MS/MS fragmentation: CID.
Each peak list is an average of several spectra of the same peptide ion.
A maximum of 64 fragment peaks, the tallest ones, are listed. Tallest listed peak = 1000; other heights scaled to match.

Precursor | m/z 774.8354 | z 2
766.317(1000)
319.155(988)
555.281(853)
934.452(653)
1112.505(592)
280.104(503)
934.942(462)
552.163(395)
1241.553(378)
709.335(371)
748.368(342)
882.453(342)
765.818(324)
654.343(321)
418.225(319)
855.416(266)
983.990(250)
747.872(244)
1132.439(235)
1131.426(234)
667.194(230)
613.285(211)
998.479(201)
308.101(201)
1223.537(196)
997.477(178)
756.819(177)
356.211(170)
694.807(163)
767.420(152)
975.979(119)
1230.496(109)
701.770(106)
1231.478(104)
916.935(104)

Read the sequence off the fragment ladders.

The uncharged mass of the precursor at m/z 774.8354 (2+) is 1547.656 Da.

Stepping through the y ions from the C-terminus, beginning from water plus a proton (19.018):
y ion 319.155: +300.137 = a gap that could be H + Y, or N + W
y ion 418.225: +99.070 = V
y ion 555.281: +137.056 = H
y ion 654.343: +99.062 = V
y ion 767.420: +113.077 = L/I
y ion 882.453: +115.033 = D
y ion 997.477: +115.024 = D
y ion 1112.505: +115.028 = D
y ion 1241.553: +129.048 = E
Whole peptide (MH+) minus the last y ion: 307.11 = a stretch of undetermined residues

The b ladder begins at 1.007 (a proton) and is read from the N-terminus:
b ion 308.101: +307.094 = a stretch of undetermined residues
b ion 552.163: +244.062 = a gap that could be D + E
b ion 667.194: +115.031 = D
b ion 1131.426: +464.232 = a stretch of undetermined residues
b ion 1230.496: +99.070 = V
Beyond the last b ion, up to the whole peptide (MH+, less water): 300.16 = a stretch of undetermined residues

Partial sequence: <307.094>EDDDLVHV<300.137>. L stands for leucine or isoleucine, which have the same mass.

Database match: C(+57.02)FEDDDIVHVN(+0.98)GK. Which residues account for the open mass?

307.094 Da is C(+57.02)F, whose residues add up to 307.099.
300.137 Da is N(+0.98)GK, whose residues add up to 300.143.
Calculated mass 1547.656 Da; observed 1547.656 Da.

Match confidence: 99%
Identified fragments: 766.32 = precursor-NH3²⁺, 319.16 = y3, 555.28 = y5, 1112.51 = y10, 280.10 = a2, 552.16 = b4, 1241.55 = y11, 882.45 = y8, 765.82 = precursor-H2O²⁺, 654.34 = y6, 418.23 = y4, 1132.44 = b9 iso1, 1131.43 = b9, 667.19 = b5, 998.48 = y9 iso1, 308.10 = b2, 1223.54 = y11-H2O, 997.48 = y9, 694.81 = y12²⁺, 767.42 = y7, 1230.50 = b10, 701.77 = b12²⁺